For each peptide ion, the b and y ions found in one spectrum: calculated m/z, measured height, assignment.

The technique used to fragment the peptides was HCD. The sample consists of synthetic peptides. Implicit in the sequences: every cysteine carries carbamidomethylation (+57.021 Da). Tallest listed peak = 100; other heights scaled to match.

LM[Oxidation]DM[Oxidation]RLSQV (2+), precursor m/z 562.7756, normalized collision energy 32
864.424;100 y7+
118.086;44 y1+
879.406;41 b7+
749.397;39 y6+
261.127;38 b2+
1011.460;30 y8+
679.290;26 b5+
446.261;26 y4+
602.362;25 y5+
792.374;24 b6+
440.207;20 b7++
246.145;19 y2+
376.154;15 b3+
340.149;14 b5++
333.177;14 y3+
1007.465;13 b8+
396.691;12 b6++
506.234;9 y8++

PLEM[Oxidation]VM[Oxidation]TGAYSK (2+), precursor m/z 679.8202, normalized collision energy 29
211.144;100 b2+
234.145;84 y2+
340.187;73 b3+
1148.496;59 y10+
147.113;48 y1+
626.314;45 y6+
397.208;45 y3+
773.350;45 y7+
487.222;44 b4+
872.418;38 y8+
525.267;36 y5+
586.291;32 b5+
1019.454;32 y9+
962.432;30 b9+
631.294;20 y11++
1261.580;18 y11+
468.245;15 y4+
733.326;13 b6+
834.374;12 b7+
510.230;12 y9++
1125.495;11 b10+
574.752;11 y10++

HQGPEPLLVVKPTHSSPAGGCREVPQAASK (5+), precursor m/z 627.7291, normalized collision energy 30
549.242;100 b5+
759.378;55 b7+
968.968;52 y19++
714.357;47 y14++
755.059;32 y22+++
646.315;30 y19+++
689.013;27 y20+++
266.125;27 b2+
801.389;26 y16++
792.753;26 y23+++
872.462;23 b8+
323.651;20 b6++
601.330;20 y6+
234.145;18 y2+
476.574;17 y14+++
323.146;17 b3+
722.036;16 y21+++
757.873;14 y15++
869.918;10 y17++
630.312;9 y12++
147.113;9 y1+
580.281;9 y17+++
665.830;9 y13++
275.124;8 b5++
920.442;8 y18++
305.182;7 y3+
971.531;7 b9+
862.799;6 y25+++
602.328;6 b17+++
1033.016;6 y20++
376.219;6 y4+
380.193;5 b7++
1070.599;5 b10+
830.448;5 y24+++
436.735;5 b8++
1082.550;5 y21++
854.462;5 b16++
1427.706;4 y14+
540.967;3 b15+++
698.901;3 b13++
613.964;3 y18+++
486.269;3 b9++
511.956;3 b14+++
812.413;2 b23+++
700.399;2 y7+
767.430;2 b14++
1514.738;2 y15+
210.603;2 b4++
420.199;2 b4+
466.270;2 b13+++
717.365;2 b21+++
569.977;2 b16+++
1132.084;2 y22++
1198.694;2 b11+